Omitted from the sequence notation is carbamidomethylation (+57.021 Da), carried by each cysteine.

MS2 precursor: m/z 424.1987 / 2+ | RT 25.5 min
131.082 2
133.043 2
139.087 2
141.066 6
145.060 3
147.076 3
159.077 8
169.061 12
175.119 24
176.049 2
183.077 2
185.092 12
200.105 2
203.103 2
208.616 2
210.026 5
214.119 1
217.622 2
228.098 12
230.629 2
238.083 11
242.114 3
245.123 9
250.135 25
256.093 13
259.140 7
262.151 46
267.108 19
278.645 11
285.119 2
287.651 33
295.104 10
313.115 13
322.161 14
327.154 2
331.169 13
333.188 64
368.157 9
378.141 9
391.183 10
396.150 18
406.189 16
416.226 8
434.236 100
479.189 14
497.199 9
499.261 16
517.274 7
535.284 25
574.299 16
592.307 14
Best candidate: (-17.03)-QGSGTTASR (99%)
PTMs: cyclisation to pyroglutamate on the N-terminus
Bonds covered: 7 of 8
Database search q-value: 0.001
Assigned peaks:
mz,ion
175.119,y1
262.151,y2
333.188,y3
434.236,y4
217.622,y4^2
535.284,y5
592.307,y6
169.061,b2
256.093,b3
313.115,b4
245.123,y2-NH3
416.226,y4-H2O
208.616,y4-H2O^2
517.274,y5-H2O
259.140,y5-H2O^2
574.299,y6-H2O
287.651,y6-H2O^2
331.169,y7-H2O^2
238.083,b3-H2O
295.104,b4-H2O
396.150,b5-H2O
497.199,b6-H2O
141.066,a2
228.098,a3
285.119,a4
131.082,int. GT-CO
145.060,int. GS
159.077,int. GT
185.092,int. TT-H2O
203.103,int. TT

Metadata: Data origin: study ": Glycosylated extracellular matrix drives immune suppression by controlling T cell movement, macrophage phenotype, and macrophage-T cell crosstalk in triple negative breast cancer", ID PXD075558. Derived from Homo sapiens. Digest: trypsin. Analysis was carried out on Q Exactive.